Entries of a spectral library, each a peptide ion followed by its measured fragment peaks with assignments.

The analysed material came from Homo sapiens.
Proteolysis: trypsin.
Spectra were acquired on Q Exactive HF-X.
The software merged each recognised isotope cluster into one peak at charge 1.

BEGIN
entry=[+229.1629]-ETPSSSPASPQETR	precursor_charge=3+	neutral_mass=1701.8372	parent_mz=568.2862
101.071 / 2% imm. Q
110.071 / 39%
115.086 / 2%
141.102 / 5%
155.093 / 4%
158.092 / 5% y1-NH3
169.097 / 6%
175.119 / 20% y1
185.092 / 2%
187.144 / 2%
226.118 / 3%
230.170 / 10% tag ion
256.129 / 4% internal SPA
266.125 / 7%
276.167 / 7% y2
317.202 / 3%
345.197 / 2%
348.703 / 2%
355.161 / 2% internal PQE
359.212 / 6% b1
362.700 / 5%
389.250 / 15%
395.182 / 2%
409.235 / 2%
432.257 / 6%
460.260 / 21% b2
488.267 / 7%
502.282 / 3%
504.276 / 3%
529.319 / 3% a3
533.267 / 3% y4
559.341 / 7%
587.336 / 14%
613.294 / 3% y5-NH3
626.334 / 3% b4-H2O
630.321 / 26% y5
644.345 / 8% b4
695.356 / 2%
696.399 / 7%
704.348 / 3%
705.352 / 3%
713.367 / 8% b5-H2O
717.352 / 12% y6
724.395 / 25%
731.377 / 7% b5
746.352 / 3%
747.354 / 12%
788.390 / 9% y7
790.412 / 3% a6
791.411 / 5%
800.398 / 7% b6-H2O
818.406 / 8% b6
833.459 / 8%
849.405 / 3%
861.452 / 9%
878.479 / 8%
885.442 / 7% y8
886.445 / 8%
961.516 / 2%
978.472 / 28%
989.511 / 8%
1091.568 / 3%
1117.586 / 4%
1136.601 / 100%
END
How sure: 99%

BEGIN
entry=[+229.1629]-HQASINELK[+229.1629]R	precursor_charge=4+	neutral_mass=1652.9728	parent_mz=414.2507
101.071 / 17% imm. Q
102.055 / 3% imm. E
110.071 / 5% imm. H
120.081 / 9%
170.120 / 28%
173.128 / 9%
173.150 / 3%
175.119 / 14% y1
175.156 / 3%
184.118 / 12% b1++
192.631 / 17%
230.170 / 63% tag ion
234.150 / 5%
244.093 / 3%
248.147 / 18% b2++
339.234 / 10% a1
358.738 / 3%
367.229 / 40% b1
376.275 / 18%
386.260 / 3%
423.260 / 5%
487.791 / 4%
493.627 / 4%
495.287 / 6% b2
515.350 / 9% y2-NH3
521.303 / 15%
566.324 / 7% b3
618.319 / 3%
635.347 / 3% b4-H2O
636.330 / 3% b4-NH3
645.460 / 6% y3
653.357 / 6% b4
688.475 / 5%
717.472 / 6%
774.504 / 3% y4
818.520 / 6%
846.516 / 13%
871.519 / 7% y5-NH3
888.546 / 24% y5
932.539 / 7%
946.578 / 5%
975.575 / 6%
1001.631 / 15% y6
1003.574 / 5%
1088.662 / 42% y7
1121.648 / 3%
1140.630 / 22%
1159.698 / 22% y8
1270.731 / 12% y9-NH3
1294.811 / 3%
1296.756 / 69%
1320.732 / 4%
1326.751 / 5%
1337.758 / 18%
1341.771 / 21%
1345.777 / 5%
1370.770 / 4%
1424.851 / 11%
1480.869 / 14%
1497.891 / 100%
1526.886 / 4%
1557.920 / 3%
1636.951 / 10%
1654.013 / 90%
END
How sure: 99%

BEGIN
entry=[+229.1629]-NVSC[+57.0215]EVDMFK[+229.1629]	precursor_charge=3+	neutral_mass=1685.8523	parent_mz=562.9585
101.071 / 3%
102.055 / 10% imm. E
104.053 / 5% imm. M
110.071 / 11%
120.081 / 18% imm. F
133.043 / 20% imm. C(cam)
136.076 / 15%
141.102 / 3%
175.119 / 12%
185.092 / 32%
187.071 / 3%
204.080 / 4%
213.087 / 90%
213.128 / 11%
215.048 / 4%
230.170 / 50% tag ion
230.177 / 4%
232.075 / 10%
235.119 / 4%
248.180 / 3%
248.187 / 5%
280.111 / 12%
283.140 / 8%
284.124 / 59%
301.150 / 9%
308.106 / 4%
344.213 / 6% b1
347.102 / 6%
353.145 / 11%
376.275 / 81% y1
416.160 / 18%
443.281 / 8% b2
444.155 / 14%
447.313 / 48%
489.359 / 3%
497.306 / 3%
512.304 / 6% b3-H2O
516.334 / 4%
523.344 / 20% y2
530.314 / 10% b3
534.345 / 100%
558.346 / 7%
581.321 / 6%
599.335 / 5%
604.370 / 3%
610.387 / 4%
654.386 / 6% y3
663.404 / 6%
671.430 / 6%
681.413 / 71%
690.345 / 7% b4
691.401 / 6%
769.410 / 9% y4
791.392 / 3% a5
804.485 / 4%
817.442 / 3%
819.387 / 14% b5
841.444 / 26%
912.481 / 21%
1027.507 / 20%
1033.481 / 5% b7
1055.604 / 6%
1297.731 / 5%
1685.972 / 25%
END
How sure: 99%